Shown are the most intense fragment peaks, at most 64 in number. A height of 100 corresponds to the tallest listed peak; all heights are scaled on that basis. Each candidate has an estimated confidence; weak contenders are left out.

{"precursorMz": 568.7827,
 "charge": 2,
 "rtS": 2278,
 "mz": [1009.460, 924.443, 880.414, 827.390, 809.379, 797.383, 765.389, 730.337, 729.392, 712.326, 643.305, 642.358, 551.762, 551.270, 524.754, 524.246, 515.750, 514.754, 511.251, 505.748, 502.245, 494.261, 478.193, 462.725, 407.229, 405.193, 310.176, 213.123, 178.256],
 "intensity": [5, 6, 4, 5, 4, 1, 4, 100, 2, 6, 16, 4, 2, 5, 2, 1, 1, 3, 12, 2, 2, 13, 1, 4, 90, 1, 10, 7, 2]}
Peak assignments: 213.123 y2 +PP, 310.176 y3 +P, 407.229 y4 +P, 494.261 y5 +S, 643.305 b5, 730.337 b6 +S, 827.390 b7 +P, 924.443 b8 +P, 462.725 b8^2, 511.251 b9^2 +P, 712.326 b6-H2O, 809.379 b7-H2O, 405.193 b7-H2O^2, 502.245 b9-H2O^2
Leading candidate: REDEISPPPP
Reliability: 0.99
Molecular formula: C49H77N13O18
Calculated mass: 1135.5510 Da
Intensity explained: 87%
Protein match: cAMP-dependent protein kinase type I-alpha regulatory subunit (PRKAR1A, P10644)
Taxon: Homo sapiens
Neutral mass: 1135.551 Da

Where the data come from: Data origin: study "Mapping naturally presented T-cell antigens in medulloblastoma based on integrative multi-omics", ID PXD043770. Species: Homo sapiens. Experimental condition: material: brain tumor tissue; clinical group: medulloblastoma; extract: HLA class I immunoprecipitation (W6/32). The peptides were analyzed without enzymatic digestion. Data were collected with CID fragmentation on Orbitrap Fusion Lumos.